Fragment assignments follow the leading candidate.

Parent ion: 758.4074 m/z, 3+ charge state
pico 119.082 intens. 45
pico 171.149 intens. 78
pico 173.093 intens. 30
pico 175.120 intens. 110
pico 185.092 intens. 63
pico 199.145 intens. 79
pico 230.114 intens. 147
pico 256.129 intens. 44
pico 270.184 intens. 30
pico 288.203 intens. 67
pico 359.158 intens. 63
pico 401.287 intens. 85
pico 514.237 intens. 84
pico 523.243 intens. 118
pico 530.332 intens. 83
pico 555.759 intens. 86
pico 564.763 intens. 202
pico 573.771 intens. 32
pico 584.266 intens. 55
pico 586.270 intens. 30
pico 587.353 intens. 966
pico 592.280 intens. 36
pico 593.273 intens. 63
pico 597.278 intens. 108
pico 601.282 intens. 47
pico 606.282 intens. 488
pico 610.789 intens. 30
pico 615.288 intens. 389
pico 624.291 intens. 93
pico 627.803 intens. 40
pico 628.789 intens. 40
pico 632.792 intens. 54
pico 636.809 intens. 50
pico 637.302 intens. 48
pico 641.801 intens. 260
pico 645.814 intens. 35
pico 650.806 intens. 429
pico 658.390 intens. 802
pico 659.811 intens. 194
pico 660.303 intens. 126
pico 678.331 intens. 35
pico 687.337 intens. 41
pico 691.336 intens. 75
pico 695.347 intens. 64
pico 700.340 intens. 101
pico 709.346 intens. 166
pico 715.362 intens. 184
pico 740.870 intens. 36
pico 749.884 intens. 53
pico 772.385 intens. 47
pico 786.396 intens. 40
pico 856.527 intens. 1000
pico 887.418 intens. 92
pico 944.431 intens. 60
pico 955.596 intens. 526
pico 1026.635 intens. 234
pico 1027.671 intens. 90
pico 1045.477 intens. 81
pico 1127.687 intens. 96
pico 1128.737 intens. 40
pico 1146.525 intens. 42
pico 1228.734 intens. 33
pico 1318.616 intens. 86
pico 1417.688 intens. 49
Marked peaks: 175.120 = y1, 288.203 = y2, 401.287 = y3, 530.332 = y4, 587.353 = y5, 658.390 = y6, 856.527 = y8, 955.596 = y9, 1026.635 = y10, 1127.687 = y11, 1228.734 = y12, 230.114 = b2, 359.158 = b3, 715.362 = b6, 772.385 = b7, 887.418 = b8, 944.431 = b9, 1045.477 = b10, 523.243 = b10^2, 1146.525 = b11, 573.771 = b11^2, 624.291 = b12^2, 1318.616 = b13, 659.811 = b13^2, 1417.688 = b14, 709.346 = b14^2, 514.237 = b10-H2O^2, 564.763 = b11-H2O^2, 615.288 = b12-H2O^2, 650.806 = b13-H2O^2, 700.340 = b14-H2O^2, 171.149 = int. VV-CO, 173.093 = int. TA, 199.145 = int. VV, 270.184 = int. AVV
Sequence: TQEKEVGDGTTTAVVVAGELLR (prob. 99%)
Error: +4.1 ppm; Bonds covered: 17 of 21; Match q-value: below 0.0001; Precursor neutral mass: 2272.200 Da

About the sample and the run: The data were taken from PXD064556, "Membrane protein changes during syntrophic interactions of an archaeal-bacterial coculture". The study's record names Nitratidesulfovibrio vulgaris str. Hildenborough and Methanococcus maripaludis S2. Conditions of this sample: treatment: monoculture; material: whole cells; medium: CCMA medium, anaerobic, 37 °C; time: stationary phase. The protein sample was treated with trypsin for digestion. The measurements used Orbitrap Exploris 480 as the mass spectrometer and HCD for fragmentation.